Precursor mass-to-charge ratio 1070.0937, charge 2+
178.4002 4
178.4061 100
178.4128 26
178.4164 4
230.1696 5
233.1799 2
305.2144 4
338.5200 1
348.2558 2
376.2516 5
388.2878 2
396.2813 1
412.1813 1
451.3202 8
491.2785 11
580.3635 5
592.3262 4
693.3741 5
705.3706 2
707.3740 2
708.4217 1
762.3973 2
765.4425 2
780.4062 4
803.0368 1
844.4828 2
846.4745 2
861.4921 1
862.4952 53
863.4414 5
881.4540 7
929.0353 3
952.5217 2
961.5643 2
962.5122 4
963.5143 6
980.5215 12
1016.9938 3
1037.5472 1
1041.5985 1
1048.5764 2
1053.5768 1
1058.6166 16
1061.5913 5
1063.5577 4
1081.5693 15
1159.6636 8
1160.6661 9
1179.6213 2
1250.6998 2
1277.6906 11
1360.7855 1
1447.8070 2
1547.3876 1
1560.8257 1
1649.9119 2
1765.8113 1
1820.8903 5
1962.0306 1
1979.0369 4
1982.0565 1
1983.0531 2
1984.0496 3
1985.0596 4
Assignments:
862.4952 → y5
1058.6166 → y7
1081.5693 → b8
980.5215 → b7
1277.6906 → b10
491.2785 → b2
1160.6661 → y8 isotope
1159.6636 → y8
451.3202 → y1
881.4540 → b6
693.3741 → b4
376.2516 → b1
580.3635 → y2
863.4414 → b6-H2O
1063.5577 → b8-H2O
780.4062 → b5
305.2144 → intact tag
592.3262 → b3
962.5122 → b7-H2O
348.2558 → a1
765.4425 → y4
961.5643 → y6
844.4828 → y5-H2O
952.5217 → a7
762.3973 → b5-H2O
412.1813 → int PGQE
708.4217 → y3
1053.5768 → a8
1041.5985 → y7-NH3
ID: [TMTpro]-ADTTSTVTPVPGQEK[TMTpro] (prob. 99%)
Mods: a TMTpro tag on the N-terminus and a TMTpro tag on K15 | Bonds covered: 14 of 14 | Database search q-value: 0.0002 | Protein match: Histone-lysine N-methyltransferase EHMT1 (EHMT1, Q9H9B1) | Neutral mass: 2138.173 Da | Residues the ladder does not order: none

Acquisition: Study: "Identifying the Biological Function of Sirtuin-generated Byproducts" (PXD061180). Organism of origin: Homo sapiens. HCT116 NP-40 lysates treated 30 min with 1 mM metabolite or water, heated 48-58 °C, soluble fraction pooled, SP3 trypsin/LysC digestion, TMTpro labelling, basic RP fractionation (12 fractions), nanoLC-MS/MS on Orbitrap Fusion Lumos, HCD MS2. The sample: strain: HCT116; material: cell lysate; extract: soluble fraction after 48-58 °C heat gradient; multiplexed treatments: water control, O-acetyl-ADP-ribose, ADP-ribose, nicotinamide, NAD, AMP (1 mM each). The digesting enzyme was trypsin. Spectra were recorded on Orbitrap Fusion Lumos using HCD fragmentation.